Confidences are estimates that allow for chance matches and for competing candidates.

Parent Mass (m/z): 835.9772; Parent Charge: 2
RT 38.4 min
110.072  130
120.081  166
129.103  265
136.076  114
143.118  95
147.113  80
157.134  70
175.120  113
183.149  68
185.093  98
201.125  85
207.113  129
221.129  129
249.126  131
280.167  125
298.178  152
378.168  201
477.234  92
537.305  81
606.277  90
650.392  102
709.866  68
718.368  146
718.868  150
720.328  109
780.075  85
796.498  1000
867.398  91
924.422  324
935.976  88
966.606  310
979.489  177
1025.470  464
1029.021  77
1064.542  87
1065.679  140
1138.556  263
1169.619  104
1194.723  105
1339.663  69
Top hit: TFEVEVGIPPASALIK
Probability correct: 0.90
Modified residues: none
Calculated mass: 1669.9291 Da
Error: +6.4 ppm
Explained intensity: 44%
Backbone bonds with an ion: 7 of 15
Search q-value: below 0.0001
Protein's organism: Methanococcus maripaludis
Measured neutral mass: 1669.940 Da
Order not fixed by the main ion series: T1-F2, G7-I8, P9-I15
Ions assigned: {"immonium F": 120.081, "y(1)-H2O": 129.103, "y(1)": 147.113, "a(2)": 221.129, "b(2)": 249.126, "b(3)": 378.168, "b(4)": 477.234, "int. PPASAL": 537.305, "b(5)": 606.277, "y(8)": 796.498, "y(10)": 966.606, "y(11)": 1065.679, "y(12)": 1194.723}
Likely also present: SFPSLLTGFTNDSQR, charge 2, m/z 835.43; its peaks: y(1) 175.120, y(6) 720.328, y(7) 867.398, y(8) 924.422, y(9) 1025.470, y(10) 1138.556

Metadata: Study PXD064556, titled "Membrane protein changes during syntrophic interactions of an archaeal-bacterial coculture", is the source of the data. Species in the dataset: Nitratidesulfovibrio vulgaris str. Hildenborough and Methanococcus maripaludis S2. Protease: trypsin. Fragmentation: HCD; instrument: Orbitrap Exploris 480.